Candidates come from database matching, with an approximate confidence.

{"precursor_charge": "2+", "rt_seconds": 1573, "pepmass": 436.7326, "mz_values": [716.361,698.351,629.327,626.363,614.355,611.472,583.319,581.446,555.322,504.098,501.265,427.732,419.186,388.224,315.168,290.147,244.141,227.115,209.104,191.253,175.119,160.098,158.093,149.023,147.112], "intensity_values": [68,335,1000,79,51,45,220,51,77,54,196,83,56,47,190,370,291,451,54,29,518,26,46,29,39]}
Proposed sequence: SRPIEDR (tentative, 50%); or SRPLEDR (tentative, 50%)
The I/L forms fit the peaks equally well.
Neutral mass: 871.451 Da
Peak labels (first sequence): 175.12 [y1], 290.15 [y2], 419.19 [y3], 629.33 [y5], 315.17 [y5++], 244.14 [b2], 583.32 [b5], 698.35 [b6], 158.09 [y1-NH3], 227.12 [b2-NH3], 427.73 [prec-H2O++]

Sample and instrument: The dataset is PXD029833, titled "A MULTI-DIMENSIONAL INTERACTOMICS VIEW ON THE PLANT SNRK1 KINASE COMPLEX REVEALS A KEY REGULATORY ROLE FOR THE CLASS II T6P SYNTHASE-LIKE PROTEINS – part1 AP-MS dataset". The sample material stems from Arabidopsis thaliana. For digestion, trypsin was used.